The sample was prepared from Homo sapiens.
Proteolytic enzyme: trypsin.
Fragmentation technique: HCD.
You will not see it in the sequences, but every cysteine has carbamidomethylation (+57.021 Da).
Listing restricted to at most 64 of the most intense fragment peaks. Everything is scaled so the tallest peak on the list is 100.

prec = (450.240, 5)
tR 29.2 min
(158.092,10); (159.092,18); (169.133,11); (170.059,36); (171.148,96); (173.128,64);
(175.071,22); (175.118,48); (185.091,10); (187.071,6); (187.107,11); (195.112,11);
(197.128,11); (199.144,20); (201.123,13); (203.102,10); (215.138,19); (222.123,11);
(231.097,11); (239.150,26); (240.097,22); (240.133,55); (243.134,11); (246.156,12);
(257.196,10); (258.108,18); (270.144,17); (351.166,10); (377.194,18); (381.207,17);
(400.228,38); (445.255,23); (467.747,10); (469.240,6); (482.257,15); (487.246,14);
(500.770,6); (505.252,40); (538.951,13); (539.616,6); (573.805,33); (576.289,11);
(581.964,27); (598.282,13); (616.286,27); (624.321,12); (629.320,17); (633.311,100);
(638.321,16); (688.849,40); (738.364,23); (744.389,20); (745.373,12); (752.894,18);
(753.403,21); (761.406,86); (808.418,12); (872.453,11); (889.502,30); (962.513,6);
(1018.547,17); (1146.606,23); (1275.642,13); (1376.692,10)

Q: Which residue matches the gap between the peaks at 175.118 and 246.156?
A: The spacing comes out at 71.038. That corresponds to alanine (A), residue mass 71.037.

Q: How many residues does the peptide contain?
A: It has 20 residues.

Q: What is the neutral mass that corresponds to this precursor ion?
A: 2246.164 Da, i.e. (m/z − 1.00728) × 5.

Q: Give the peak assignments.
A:
ion	m/z
y1	175.118
y2	246.156
y3	377.194
y4	505.252
y5	633.311
y6	761.406
y6++	381.207
y7	889.502
y7++	445.255
y8	1018.547
y10	1146.606
y10++	573.805
y11	1275.642
y11++	638.321
y12	1376.692
y12++	688.849
y13++	752.894
b2	199.144
y1-NH3	158.092
y4-H2O	487.246
y5-NH3	616.286
y8-H2O++	500.770
y11-H2O++	629.320
y14-NH3++	808.418
a2	171.148
SI-CO internal	173.128
SS internal	175.071
EG internal	187.071
VS internal	187.107
SI internal	201.123
TE-CO internal	203.102
IE-CO internal	215.138
TE internal	231.097
EQ-H2O internal	240.097
IE internal	243.134
KK internal	257.196
EQ internal	258.108

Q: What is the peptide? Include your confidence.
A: VVSSIEQKTEGAEKKQQMAR
Match confidence: 99%
Could also be: none

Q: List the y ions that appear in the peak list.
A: y1, y2, y3, y4, y5, y6, y7, y8, y10, y11, y12 and y13.